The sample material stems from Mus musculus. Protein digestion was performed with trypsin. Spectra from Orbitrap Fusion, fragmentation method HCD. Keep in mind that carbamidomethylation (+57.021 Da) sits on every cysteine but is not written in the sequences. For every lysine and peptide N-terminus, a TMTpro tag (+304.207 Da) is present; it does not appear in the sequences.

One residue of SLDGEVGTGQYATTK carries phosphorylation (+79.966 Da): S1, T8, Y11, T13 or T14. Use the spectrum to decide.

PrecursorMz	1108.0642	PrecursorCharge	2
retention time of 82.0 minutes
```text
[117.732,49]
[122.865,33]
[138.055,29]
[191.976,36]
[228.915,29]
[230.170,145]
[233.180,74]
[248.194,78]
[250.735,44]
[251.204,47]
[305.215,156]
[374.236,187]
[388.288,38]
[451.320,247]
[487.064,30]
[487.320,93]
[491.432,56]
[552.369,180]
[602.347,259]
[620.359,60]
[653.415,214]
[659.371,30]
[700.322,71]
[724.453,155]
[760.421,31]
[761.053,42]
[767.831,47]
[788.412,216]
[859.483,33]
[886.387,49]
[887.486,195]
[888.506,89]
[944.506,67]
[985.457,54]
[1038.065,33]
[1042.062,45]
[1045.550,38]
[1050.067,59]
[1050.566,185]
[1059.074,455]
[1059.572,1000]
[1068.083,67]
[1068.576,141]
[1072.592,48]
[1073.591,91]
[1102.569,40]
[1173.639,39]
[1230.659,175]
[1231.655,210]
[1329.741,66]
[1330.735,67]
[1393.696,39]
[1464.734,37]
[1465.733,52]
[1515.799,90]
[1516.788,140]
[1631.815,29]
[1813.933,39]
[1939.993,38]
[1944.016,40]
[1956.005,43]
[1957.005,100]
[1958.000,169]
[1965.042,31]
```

The site is S1, and the peptide is written S(+79.97)LDGEVGTGQYATTK. S1, not T8, is consistent with b3 at 700.322, y9 at 1230.659 and y12 at 1515.799. Localization to S1 is in line with b3 at 700.322, y9 at 1230.659 and y12 at 1515.799; localization to Y11 is not. It is S1, and not T13, that fits y3 at 653.415, y4 at 724.453 and y9 at 1230.659.

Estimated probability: 0.99
Assigned peaks: {"p-H3PO4 2+ iso1": 1059.572, "p-H3PO4 2+": 1059.074, "b3-H3PO4": 602.347, "y1": 451.320, "b5-H3PO4": 788.412, "y3": 653.415, "y9 iso1": 1231.655, "b6-H3PO4": 887.486, "y2": 552.369, "y9": 1230.659, "intact tag": 305.215, "y4": 724.453, "b2-H3PO4": 487.320, "y12": 1515.799, "b3": 700.322, "y10 iso1": 1330.735, "b7-H3PO4": 944.506, "y10": 1329.741, "b6": 985.457, "b12-H3PO4 iso1": 1465.733, "b5": 886.387, "y7": 1072.592, "b9-H3PO4": 1102.569, "b11-H3PO4": 1393.696, "y8": 1173.639, "b8-H3PO4": 1045.550, "b12-H3PO4": 1464.734, "b4-H3PO4": 659.371}